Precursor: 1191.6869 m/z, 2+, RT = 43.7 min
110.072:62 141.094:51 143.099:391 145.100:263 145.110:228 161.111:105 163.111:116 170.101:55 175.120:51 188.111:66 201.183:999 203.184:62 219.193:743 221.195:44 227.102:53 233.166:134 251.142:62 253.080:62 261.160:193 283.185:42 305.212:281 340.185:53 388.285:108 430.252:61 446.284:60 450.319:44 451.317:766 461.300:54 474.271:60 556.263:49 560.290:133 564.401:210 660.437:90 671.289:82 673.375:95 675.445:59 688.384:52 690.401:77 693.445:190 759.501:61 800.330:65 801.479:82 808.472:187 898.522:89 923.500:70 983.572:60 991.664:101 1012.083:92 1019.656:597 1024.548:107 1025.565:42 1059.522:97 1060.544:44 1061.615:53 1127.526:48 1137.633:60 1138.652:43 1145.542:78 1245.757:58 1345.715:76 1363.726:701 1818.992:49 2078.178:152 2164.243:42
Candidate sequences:
- IFVGGLK[iTRAQ8plex]PELTDDEIK[iTRAQ8plex] - high
PTMs: an iTRAQ 8-plex tag on K7 and an iTRAQ 8-plex tag on K16; Mass error: -3.1 ppm; Explained intensity: 48%; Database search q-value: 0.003; Neutral mass: 2381.359 Da; Order not shown by the fragments: I1-F2, P8-E9
Labelled peaks: int(PE) at 227.10, a2 at 233.17, b2 at 261.16, intact tag at 305.21, int(PEL) at 340.19, y1 at 451.32, b5 at 474.27, int(PELTD) at 556.26, y2 at 564.40, int(GGLK[iTRAQ8plex]) at 660.44, int(PELTDD) at 671.29, y3 at 693.45, y4 at 808.47, y10++ at 898.52, y5 at 923.50, y12++ at 983.57, a7 at 991.66, y13++ at 1012.08, b7 at 1019.66, y6 at 1024.55, y14++ at 1061.62, y7 at 1137.63, b9 at 1245.76, y9-H2O at 1345.72, y9 at 1363.73, b14 at 1818.99

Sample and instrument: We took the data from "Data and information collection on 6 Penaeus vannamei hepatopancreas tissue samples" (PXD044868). The sample derives from Penaeus vannamei. Sample conditions: material: hepatopancreas; treatment: white spot syndrome virus infection; time: 12 h post infection. Digestion was done with trypsin. Run on Q Exactive HF.